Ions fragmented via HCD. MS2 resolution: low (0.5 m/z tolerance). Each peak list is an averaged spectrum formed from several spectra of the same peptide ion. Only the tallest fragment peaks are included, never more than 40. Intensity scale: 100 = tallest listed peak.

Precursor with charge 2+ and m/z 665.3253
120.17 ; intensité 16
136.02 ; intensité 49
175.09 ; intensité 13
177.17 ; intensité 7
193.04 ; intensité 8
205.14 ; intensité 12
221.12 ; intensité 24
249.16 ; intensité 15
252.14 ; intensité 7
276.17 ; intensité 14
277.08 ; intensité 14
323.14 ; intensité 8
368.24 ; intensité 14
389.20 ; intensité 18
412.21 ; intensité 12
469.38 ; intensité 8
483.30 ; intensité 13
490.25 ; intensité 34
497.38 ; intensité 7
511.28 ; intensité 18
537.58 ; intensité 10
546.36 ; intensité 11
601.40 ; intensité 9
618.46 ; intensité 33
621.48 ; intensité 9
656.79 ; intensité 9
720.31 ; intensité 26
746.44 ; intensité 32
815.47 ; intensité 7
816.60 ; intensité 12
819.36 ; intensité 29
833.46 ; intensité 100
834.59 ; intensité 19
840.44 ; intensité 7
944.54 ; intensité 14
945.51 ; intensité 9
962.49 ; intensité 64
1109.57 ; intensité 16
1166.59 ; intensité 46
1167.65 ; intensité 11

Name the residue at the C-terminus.
Arginine, i.e. R.

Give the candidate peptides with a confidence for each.
YGFESQQTLTR, 99%

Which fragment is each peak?
175.09 y1+; 276.17 y2+; 389.20 y3+; 490.25 y4+; 618.46 y5+; 746.44 y6+; 833.46 y7+; 962.49 y8+; 1109.57 y9+; 1166.59 y10+; 221.12 b2+; 368.24 b3+; 497.38 b4+; 840.44 b7+; 601.40 y5-NH3+; 815.47 y7-H2O+; 944.54 y8-H2O+; 546.36 y9-H2O++; 193.04 a2+; 469.38 a4+; 120.17 imm. F; 834.59 y7+ M+1; 1167.65 y10+ M+1

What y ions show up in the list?
y1, y2, y3, y4, y5, y6, y7, y8, y9 and y10.